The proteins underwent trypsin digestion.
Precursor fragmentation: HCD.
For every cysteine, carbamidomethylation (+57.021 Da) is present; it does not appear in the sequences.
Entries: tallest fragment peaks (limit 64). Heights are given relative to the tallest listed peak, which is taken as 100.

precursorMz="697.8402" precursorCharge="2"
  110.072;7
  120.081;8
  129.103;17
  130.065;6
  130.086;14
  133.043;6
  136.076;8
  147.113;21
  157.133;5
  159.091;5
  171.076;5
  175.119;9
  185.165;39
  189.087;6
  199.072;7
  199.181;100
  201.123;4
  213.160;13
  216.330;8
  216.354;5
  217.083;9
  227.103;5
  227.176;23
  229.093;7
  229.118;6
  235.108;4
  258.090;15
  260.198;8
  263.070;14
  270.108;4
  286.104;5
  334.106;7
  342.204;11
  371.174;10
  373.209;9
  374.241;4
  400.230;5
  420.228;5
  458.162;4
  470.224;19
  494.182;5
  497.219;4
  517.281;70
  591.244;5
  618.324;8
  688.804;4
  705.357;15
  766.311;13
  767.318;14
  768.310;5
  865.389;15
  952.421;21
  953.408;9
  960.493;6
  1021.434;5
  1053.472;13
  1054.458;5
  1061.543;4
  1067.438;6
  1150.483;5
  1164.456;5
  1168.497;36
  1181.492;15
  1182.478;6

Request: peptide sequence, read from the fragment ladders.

The precursor is at m/z 697.8402, its charge is 2+, and its neutral mass is 1393.666 Da.

y series, read from the C-terminus, beginning at water plus a proton (19.018):
y1 147.113: +128.095 = K
y2 260.198: +113.085 = L/I
y3 420.228: +160.030 = C(+57.02)
y4 517.281: +97.053 = P
y5 618.324: +101.043 = T
y6 705.357: +87.033 = S
y7 865.389: +160.032 = C(+57.02)
y8 952.421: +87.032 = S
y9 1053.472: +101.051 = T
y10 1168.497: +115.025 = D
Gap from the last y ion to MH+: 226.18 = a gap consistent with L/I + L/I

The b series is read from the N-terminus and starts from a proton (1.007):
b2 227.176: +226.169 = a gap consistent with L/I + L/I
b3 342.204: +115.028 = D

These steps get as far as <gap 226.169>DTSCSTPCLK, leaving the gaps open. L stands for leucine or isoleucine, which have the same mass.

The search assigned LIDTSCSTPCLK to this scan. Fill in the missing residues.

LI weighs 226.168, for the gap of 226.169.
Whole peptide: calculated 1393.658 Da, measured 1393.666.

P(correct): 90%
Annotation: 147.11: y1, 260.20: y2, 420.23: y3, 517.28: y4, 618.32: y5, 705.36: y6, 865.39: y7, 952.42: y8, 1053.47: y9, 1168.50: y10, 227.18: b2, 342.20: b3, 129.10: y1-H2O, 130.09: y1-NH3, 1150.48: y10-H2O, 199.18: a2, 171.08: int TS-H2O, 189.09: int TS, 199.07: int DT-H2O, 201.12: int ID-CO, 217.08: int DT, 229.12: int ID, 258.09: int PC, 371.17: int PCL, 133.04: imm. C(cam)